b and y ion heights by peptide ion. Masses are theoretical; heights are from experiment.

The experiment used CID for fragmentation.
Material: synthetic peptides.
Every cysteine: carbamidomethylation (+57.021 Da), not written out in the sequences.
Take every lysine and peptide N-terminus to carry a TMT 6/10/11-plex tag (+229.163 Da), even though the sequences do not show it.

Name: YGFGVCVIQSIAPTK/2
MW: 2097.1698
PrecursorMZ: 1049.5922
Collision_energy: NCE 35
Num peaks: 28
376.276 15 y1+
393.234 6 b1+
450.255 7 b2+
477.323 5 y2+
487.298 3 y7++
574.376 100 y3+
597.323 13 b3+
645.413 64 y4+
654.345 21 b4+
753.413 23 b5+
758.497 12 y5+
845.529 29 y6+
913.444 27 b6+
973.588 22 y7+
1012.512 33 b7+
1086.672 23 y8+
1125.596 43 b8+
1185.740 9 y9+
1253.655 31 b9+
1340.687 24 b10+
1345.771 25 y10+
1444.839 4 y11+
1453.771 24 b11+
1501.861 12 y12+
1524.808 70 b12+
1648.929 3 y13+
1705.951 9 y14+
1722.909 4 b14+

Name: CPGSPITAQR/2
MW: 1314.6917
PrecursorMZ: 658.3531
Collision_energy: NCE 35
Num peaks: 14
374.215 1 y3+
390.201 45 b1+
463.756 1 y9++
475.262 2 y4+
544.275 3 b3+
631.307 18 b4+
685.399 10 y6+
772.431 3 y7+
829.453 4 y8+
841.444 13 b6+
926.505 100 y9+
942.492 6 b7+
1013.529 5 b8+
1141.587 7 b9+

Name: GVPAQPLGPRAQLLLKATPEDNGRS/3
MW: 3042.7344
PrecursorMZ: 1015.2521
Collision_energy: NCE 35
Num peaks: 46
287.192 3 b1+
386.260 15 b2+
387.672 3 y7++
433.215 26 y4+
548.242 5 y5+
554.350 3 b4+
601.864 3 b10++
652.344 2 y10++
682.409 11 b5+
701.412 3 b12++
708.886 1 y11++
757.954 7 b13++
765.428 2 y12++
774.338 9 y7+
779.461 1 b6+
814.496 5 b14++
821.970 1 y13++
871.038 8 b15++
875.385 6 y8+
885.999 1 y14++
892.545 5 b7+
921.518 2 y15++
946.422 9 y9+
949.567 4 b8+
999.568 1 y16++
1046.620 1 b9+
1048.095 2 y17++
1049.667 16 b16++
1076.605 8 y18++
1085.185 6 b17++
1135.709 16 b18++
1181.674 17 y20++
1245.703 1 y21++
1248.757 8 b20++
1281.222 4 y22++
1303.680 4 y10+
1306.270 100 b21++
1329.748 83 y23++
1363.292 2 b22++
1379.282 4 y24++
1391.803 3 b23++
1401.816 2 b12+
1416.764 3 y11+
1627.984 1 b14+
1741.069 2 b15+
1842.028 1 y15+

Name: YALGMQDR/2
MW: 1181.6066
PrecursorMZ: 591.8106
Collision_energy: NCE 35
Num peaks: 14
175.119 19 y1+
290.146 1 y2+
393.234 27 b1+
418.204 5 y3+
464.271 32 b2+
549.245 8 y4+
577.355 35 b3+
606.266 26 y5+
634.376 31 b4+
719.350 24 y6+
765.417 45 b5+
790.388 44 y7+
893.475 18 b6+
1008.502 100 b7+

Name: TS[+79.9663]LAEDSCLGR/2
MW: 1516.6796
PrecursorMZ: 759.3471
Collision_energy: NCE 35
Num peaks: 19
331.218 6 b1+
345.224 2 y3+
498.216 8 b2+
505.255 5 y4+
592.287 100 y5+
594.242 1 y10++
611.300 3 b3+
682.337 17 b4+
707.314 21 y6+
811.380 15 b5+
836.357 15 y7+
907.394 32 y8+
926.407 44 b6+
1013.439 2 b7+
1020.478 45 y9+
1173.470 3 b8+
1187.476 2 y10+
1286.554 3 b9+
1343.575 4 b10+

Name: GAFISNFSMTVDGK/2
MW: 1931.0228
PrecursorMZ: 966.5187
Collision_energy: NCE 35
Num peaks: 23
287.192 3 b1+
358.229 15 b2+
376.276 10 y1+
433.297 100 y2+
505.297 35 b3+
548.324 14 y3+
618.381 29 b4+
647.393 6 y4+
705.413 14 b5+
748.440 12 y5+
819.456 25 b6+
879.481 12 y6+
1053.557 14 b8+
1113.581 14 y8+
1184.597 10 b9+
1227.624 14 y9+
1285.645 9 b10+
1314.656 36 y10+
1384.713 7 b11+
1427.740 17 y11+
1499.740 67 b12+
1556.762 7 b13+
1574.809 10 y12+

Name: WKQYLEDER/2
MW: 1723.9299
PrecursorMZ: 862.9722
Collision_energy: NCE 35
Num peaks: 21
304.162 44 y2+
416.250 2 b1+
419.188 5 y3+
532.818 4 b4++
548.231 1 y4+
589.360 4 b5++
653.882 6 b6++
655.351 3 y8++
661.315 2 y5+
711.395 27 b7++
773.507 8 b2+
775.916 15 b8++
824.378 10 y6+
901.566 6 b3+
952.437 4 y7+
1064.629 4 b4+
1177.713 5 b5+
1306.756 11 b6+
1309.695 5 y8+
1421.783 100 b7+
1550.826 10 b8+

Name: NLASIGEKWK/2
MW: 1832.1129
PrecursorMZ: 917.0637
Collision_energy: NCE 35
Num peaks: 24
344.213 22 b1+
376.276 23 y1+
457.297 27 b2+
528.334 37 b3+
553.342 15 y5++
562.355 22 y2+
609.884 6 y6++
615.366 53 b4+
636.390 12 b8++
653.400 19 y7++
688.919 12 y8++
728.450 38 b5+
729.429 31 b9++
745.461 16 y9++
785.472 15 b6+
919.613 4 y3+
1048.656 9 y4+
1105.677 100 y5+
1218.761 15 y6+
1271.772 28 b8+
1305.793 53 y7+
1376.830 42 y8+
1457.852 21 b9+
1489.914 19 y9+